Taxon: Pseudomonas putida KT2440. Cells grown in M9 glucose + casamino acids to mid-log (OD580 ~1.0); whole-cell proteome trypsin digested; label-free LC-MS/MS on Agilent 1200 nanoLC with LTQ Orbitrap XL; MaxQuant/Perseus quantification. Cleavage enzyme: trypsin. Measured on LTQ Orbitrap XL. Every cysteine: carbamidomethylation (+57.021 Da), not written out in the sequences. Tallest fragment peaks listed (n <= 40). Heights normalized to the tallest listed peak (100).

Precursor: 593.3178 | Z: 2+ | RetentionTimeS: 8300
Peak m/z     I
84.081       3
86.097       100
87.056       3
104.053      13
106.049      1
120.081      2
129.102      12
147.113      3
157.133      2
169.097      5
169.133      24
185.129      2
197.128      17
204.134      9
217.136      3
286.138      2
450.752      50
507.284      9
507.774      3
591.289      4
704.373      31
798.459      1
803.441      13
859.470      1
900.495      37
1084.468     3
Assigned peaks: 147.113: y1 +K, 204.134: y2 +G, 591.289: y5 +QQM, 704.373: y6 +L, 803.441: y7 +V, 900.495: y8 +P, 450.752: y8²⁺, 286.138: b3 +GDL, 129.102: y1-H2O, 169.133: PV-CO internal, 197.128: PV internal, 84.081: immonium K-NH3, 86.097: immonium L/I, 104.053: immonium M
Peptide: GDLPVLQQMGK, almost certain
Molecular formula: C51H88N14O16S
Monoisotopic mass: 1184.6223 Da
Precursor error: -1.1 ppm
Matched intensity: 90%
Cleavages seen: 6 of 10
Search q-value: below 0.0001
Protein's organism: Pseudomonas putida
Order taken from the database: G1-L3, Q7-M9